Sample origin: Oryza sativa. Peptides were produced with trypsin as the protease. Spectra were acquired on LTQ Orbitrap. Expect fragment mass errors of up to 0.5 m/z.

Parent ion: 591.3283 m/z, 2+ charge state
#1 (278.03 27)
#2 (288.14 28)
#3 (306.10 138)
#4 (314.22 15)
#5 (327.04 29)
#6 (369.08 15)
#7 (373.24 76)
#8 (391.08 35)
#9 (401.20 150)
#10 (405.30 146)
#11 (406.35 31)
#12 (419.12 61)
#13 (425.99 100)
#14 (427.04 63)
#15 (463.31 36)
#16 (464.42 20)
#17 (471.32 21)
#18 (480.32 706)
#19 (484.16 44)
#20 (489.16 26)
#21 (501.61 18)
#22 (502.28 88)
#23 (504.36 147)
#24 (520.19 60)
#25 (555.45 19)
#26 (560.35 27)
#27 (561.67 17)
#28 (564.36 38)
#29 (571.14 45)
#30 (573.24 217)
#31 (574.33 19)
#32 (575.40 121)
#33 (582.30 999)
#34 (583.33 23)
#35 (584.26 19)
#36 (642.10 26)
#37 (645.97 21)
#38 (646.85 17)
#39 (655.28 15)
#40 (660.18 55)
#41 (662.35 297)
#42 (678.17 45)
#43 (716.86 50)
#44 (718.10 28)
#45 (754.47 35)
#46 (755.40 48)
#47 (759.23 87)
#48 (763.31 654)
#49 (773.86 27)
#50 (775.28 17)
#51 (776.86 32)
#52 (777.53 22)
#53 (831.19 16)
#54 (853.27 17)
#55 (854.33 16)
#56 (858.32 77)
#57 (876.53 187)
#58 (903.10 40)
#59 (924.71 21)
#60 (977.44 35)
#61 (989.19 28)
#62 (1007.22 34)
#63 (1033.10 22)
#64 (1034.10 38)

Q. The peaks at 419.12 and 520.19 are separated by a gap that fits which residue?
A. Here the gap is 101.07, a match for threonine (T) with its residue mass of 101.05.

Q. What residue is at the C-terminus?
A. Arginine [R].

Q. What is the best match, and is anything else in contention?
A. FGTITSAVVMR
Confidence: almost certain, 99%
Not ruled out: n/a

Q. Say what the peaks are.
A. 278.03 (a3), 306.10 (y2 or b3), 401.20 (b4-H2O), 405.30 (y3), 406.35 (y3 iso1), 419.12 (b4), 480.32 (y9-H2O++), 502.28 (b5-H2O), 504.36 (y4), 520.19 (b5), 575.40 (y5), 582.30 (precursor-H2O++), 660.18 (b7-H2O), 662.35 (y6), 678.17 (b7), 759.23 (b8-H2O), 763.31 (y7), 777.53 (b8), 876.53 (y8 or b9), 977.44 (y9)